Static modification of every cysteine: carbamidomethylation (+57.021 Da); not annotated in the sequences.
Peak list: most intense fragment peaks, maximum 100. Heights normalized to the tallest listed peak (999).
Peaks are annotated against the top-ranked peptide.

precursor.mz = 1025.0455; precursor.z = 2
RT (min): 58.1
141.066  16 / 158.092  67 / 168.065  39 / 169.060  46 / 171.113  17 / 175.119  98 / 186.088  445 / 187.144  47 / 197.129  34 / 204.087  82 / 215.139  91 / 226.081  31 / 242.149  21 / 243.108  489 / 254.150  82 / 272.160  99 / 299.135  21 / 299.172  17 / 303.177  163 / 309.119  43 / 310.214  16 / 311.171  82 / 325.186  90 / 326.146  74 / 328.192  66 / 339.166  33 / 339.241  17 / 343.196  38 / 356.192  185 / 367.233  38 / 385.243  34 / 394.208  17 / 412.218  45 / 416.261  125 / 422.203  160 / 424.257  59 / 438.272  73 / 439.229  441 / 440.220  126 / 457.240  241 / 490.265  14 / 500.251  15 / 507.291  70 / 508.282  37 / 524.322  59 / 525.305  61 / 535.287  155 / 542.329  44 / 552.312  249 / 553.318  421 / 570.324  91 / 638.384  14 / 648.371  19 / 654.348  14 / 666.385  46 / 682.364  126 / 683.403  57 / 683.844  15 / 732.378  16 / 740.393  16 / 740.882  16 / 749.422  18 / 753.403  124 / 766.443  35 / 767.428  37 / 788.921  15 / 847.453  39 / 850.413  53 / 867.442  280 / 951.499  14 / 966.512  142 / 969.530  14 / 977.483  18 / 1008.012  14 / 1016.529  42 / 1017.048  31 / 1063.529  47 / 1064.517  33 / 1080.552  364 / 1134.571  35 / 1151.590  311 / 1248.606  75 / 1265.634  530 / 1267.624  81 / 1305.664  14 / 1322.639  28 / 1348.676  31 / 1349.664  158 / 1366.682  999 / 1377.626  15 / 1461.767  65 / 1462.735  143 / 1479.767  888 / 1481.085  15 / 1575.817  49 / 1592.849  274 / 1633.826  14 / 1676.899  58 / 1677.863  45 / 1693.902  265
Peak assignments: 158.09 is a2; 169.06 is b2-17; 171.11 is internal GL; 175.12 is y1; 186.09 is b2; 187.14 is internal LT-28; 197.13 is internal LT-18; 215.14 is internal LT; 226.08 is b3-17; 242.15 is internal IQ; 243.11 is b3; 254.15 is internal GLT-18; 272.16 is internal GLT; 303.18 is y2; 339.17 is b4-17; 343.20 is internal AGLT; 356.19 is b4; 385.24 is internal GLTI; 416.26 is y3; 439.23 is b5-18; 457.24 is b5; 542.33 is a6; 552.31 is b6-18; 553.32 is y4; 570.32 is b6; 666.39 is b7-17; 682.36 is y5; 683.40 is b7; 683.84 is y12(2+); 740.39 is y13(2+); 753.40 is y6; 766.44 is b8-18; 767.43 is b8-17; 847.45 is y15(2+); 850.41 is y7-17; 867.44 is y7; 966.51 is y8; 969.53 is b10; 1016.53 is p-17(2+); 1063.53 is y9-17; 1080.55 is y9; 1134.57 is y10-17; 1151.59 is y10; 1248.61 is y11-17; 1265.63 is y11; 1348.68 is y12-18; 1349.66 is y12-17; 1366.68 is y12; 1461.77 is y13-18; 1462.74 is y13-17; 1479.77 is y13; 1575.82 is y14-17; 1592.85 is y14; 1633.83 is b16; 1693.90 is y15
Candidate peptides:
  NAGLTILTNANVNAEHIQR (0.99)
Modifications: none; Formula: C86H145N29O29; Mass error: +0.1 ppm; Intensity explained: 82%; Bonds covered: 17 of 18; Measured neutral mass: 2048.076 Da; Order not fixed by the main ion series: N1-A2

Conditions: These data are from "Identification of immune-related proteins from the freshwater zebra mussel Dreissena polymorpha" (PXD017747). Species of origin: Dreissena polymorpha. Proteins were cut into peptides with trypsin. Spectrometer: Q Exactive HF.